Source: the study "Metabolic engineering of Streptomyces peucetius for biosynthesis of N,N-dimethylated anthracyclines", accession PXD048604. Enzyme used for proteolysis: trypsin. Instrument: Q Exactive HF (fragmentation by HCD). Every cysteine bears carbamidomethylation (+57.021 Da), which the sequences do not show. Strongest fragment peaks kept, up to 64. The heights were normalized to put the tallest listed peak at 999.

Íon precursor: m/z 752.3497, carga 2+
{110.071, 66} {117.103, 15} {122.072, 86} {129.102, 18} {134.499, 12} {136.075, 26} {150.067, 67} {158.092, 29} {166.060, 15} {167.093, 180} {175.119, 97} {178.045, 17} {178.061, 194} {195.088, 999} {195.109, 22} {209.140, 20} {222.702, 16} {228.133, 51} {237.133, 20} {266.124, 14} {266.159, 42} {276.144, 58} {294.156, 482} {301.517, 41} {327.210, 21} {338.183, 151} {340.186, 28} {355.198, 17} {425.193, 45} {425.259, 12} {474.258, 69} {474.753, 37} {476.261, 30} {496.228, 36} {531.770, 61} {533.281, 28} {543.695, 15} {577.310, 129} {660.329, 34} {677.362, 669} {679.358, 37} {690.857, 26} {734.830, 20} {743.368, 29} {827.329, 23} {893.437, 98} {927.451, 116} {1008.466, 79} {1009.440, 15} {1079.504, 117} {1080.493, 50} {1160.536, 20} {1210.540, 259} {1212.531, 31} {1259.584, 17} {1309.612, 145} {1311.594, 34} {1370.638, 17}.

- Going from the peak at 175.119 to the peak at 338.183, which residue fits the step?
  The spacing comes out at 163.064. That corresponds to tyrosine (Y), residue mass 163.063.

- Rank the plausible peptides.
  GHVMADTDPLEYR
How sure: 99%

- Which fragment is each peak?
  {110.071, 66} [Imm-H] {117.103, 15} [?] {122.072, 86} [?] {129.102, 18} [?] {134.499, 12} [?] {136.075, 26} [Imm-Y] {150.067, 67} [?] {158.092, 29} [y1-NH3+] {166.060, 15} [?] {167.093, 180} [a2+] {175.119, 97} [y1+] {178.045, 17} [?] {178.061, 194} [?] {195.088, 999} [b2+] {195.109, 22} [?] {209.140, 20} [int. HV-CO] {222.702, 16} [?] {228.133, 51} [?] {237.133, 20} [int. HV] {266.124, 14} [?] {266.159, 42} [a3+] {276.144, 58} [b3-H2O+] {294.156, 482} [b3+] {301.517, 41} [?] {327.210, 21} [?] {338.183, 151} [y2+] {340.186, 28} [int. PLE] {355.198, 17} [?] {425.193, 45} [b4+] {425.259, 12} [?] {474.258, 69} [?] {474.753, 37} [?] {476.261, 30} [?] {496.228, 36} [?] {531.770, 61} [?] {533.281, 28} [?] {543.695, 15} [?] {577.310, 129} [?] {660.329, 34} [y5-NH3+] {677.362, 669} [y5+] {679.358, 37} [?] {690.857, 26} [?] {734.830, 20} [?] {743.368, 29} [?] {827.329, 23} [b8+] {893.437, 98} [y7+] {927.451, 116} [?] {1008.466, 79} [y8+] {1009.440, 15} [?] {1079.504, 117} [y9+] {1080.493, 50} [?] {1160.536, 20} [?] {1210.540, 259} [y10+] {1212.531, 31} [?] {1259.584, 17} [?] {1309.612, 145} [y11+] {1311.594, 34} [?] {1370.638, 17} [?].

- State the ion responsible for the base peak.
  The m/z 195.088 peak is b2+, meaning the first 2 residues (GH), charge 1+.